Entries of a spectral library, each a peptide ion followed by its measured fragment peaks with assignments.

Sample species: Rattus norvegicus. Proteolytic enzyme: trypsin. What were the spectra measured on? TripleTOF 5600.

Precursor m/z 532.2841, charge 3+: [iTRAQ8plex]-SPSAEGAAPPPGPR
110.072 15
141.102 16
143.106 20
145.097 16
147.111 19
161.112 15
201.185 90
203.182 24
219.195 24
262.155 15 y5++
305.208 16
366.211 31
374.231 43
388.236 18
392.226 15
392.244 55 b1+
409.216 29 y4-NH3+
419.241 19
426.244 36 y4+
433.265 15
451.316 40
463.257 20
471.287 17 b2-H2O+
506.277 25 y5-NH3+
523.298 30 y5+
538.345 18
539.346 18
558.301 24
558.331 15
576.324 15 b3+
620.336 36
620.350 100 y6+
624.337 17
629.360 19 b4-H2O+
647.352 20
691.387 19 y7+
776.398 18 b5+
819.454 28 y9+
833.438 21 b6+
1289.748 17
Probability: 99%